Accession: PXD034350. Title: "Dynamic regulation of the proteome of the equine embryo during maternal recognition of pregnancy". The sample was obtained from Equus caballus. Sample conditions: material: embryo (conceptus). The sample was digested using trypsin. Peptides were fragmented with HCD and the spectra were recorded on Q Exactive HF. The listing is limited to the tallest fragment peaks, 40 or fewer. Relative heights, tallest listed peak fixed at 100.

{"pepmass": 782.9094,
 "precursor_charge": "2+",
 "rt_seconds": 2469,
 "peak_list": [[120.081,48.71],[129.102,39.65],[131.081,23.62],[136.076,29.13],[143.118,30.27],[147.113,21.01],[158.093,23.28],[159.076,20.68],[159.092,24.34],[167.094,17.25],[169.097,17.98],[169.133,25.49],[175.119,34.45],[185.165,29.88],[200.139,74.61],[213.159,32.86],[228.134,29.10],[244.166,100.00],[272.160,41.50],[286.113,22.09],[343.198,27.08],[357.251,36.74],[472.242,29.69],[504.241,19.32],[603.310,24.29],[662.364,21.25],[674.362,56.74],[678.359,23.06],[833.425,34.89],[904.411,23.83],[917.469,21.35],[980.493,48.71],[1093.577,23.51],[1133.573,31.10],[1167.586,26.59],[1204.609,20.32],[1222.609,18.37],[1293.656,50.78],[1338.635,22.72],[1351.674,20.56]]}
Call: [+57.0215]-TIAEIFGNPNYLR (favoured, 75%)
Observed mass: 1563.804 Da
Fragment assignments: y1 = 175.119; y5 = 662.364; y7 = 833.425; y8 = 980.493; y9 = 1093.577; y10 = 1222.609; y11 = 1293.656; b1 = 159.076; b2 = 272.160; b3 = 343.198; b4 = 472.242; y1-17 = 158.093; y10-18 = 1204.609; a1 = 131.081; a2 = 244.166; immonium F = 120.081; immonium Y = 136.076